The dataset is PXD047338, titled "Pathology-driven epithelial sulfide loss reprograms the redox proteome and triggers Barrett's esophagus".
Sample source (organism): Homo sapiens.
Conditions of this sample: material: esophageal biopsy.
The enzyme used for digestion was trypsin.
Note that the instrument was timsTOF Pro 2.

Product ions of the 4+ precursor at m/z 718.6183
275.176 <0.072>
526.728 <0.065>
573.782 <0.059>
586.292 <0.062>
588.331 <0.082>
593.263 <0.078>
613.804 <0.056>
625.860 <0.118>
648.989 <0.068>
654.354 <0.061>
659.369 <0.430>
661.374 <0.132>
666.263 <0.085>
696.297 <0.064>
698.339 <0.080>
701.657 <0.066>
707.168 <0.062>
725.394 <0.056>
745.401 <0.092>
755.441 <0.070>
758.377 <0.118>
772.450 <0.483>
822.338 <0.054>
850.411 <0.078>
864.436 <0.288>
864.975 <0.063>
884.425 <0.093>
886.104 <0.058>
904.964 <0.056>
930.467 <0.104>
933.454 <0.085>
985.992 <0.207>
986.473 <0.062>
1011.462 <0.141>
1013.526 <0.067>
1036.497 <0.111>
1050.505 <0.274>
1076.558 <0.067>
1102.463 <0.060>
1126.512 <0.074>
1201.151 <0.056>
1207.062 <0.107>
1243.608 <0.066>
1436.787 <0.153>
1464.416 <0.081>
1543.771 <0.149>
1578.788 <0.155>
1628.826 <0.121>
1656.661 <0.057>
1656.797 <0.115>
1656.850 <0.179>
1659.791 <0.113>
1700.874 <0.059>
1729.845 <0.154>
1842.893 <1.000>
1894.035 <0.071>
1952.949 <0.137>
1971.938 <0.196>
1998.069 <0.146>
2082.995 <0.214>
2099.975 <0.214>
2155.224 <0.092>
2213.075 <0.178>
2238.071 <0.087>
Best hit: LAYGAGREDVRPEEIADQELAEALQK (probable)
Modifications: none
Precursor mass error: +1.1 ppm
Backbone bonds with an ion: 11 of 25
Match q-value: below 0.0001
Protein's organism: Homo sapiens
Residues the ladder does not order: L1-D9, V10-E14, A23-L24, Q25-K26
Fragment matches: 275.176 -> y2 | 588.331 -> y5 | 659.369 -> y6 | 772.450 -> y7 | 933.454 -> b9 | 1543.771 -> b14 | 1656.850 -> b15 | 864.436 -> b16^2 | 1842.893 -> b17 | 985.992 -> b18^2 | 2099.975 -> b19 | 1050.505 -> b19^2 | 2213.075 -> b20 | 1207.062 -> b22^2 | 755.441 -> y7-17 | 586.292 -> b11-17^2 | 1952.949 -> b18-18 | 2082.995 -> b19-17 | 1628.826 -> a15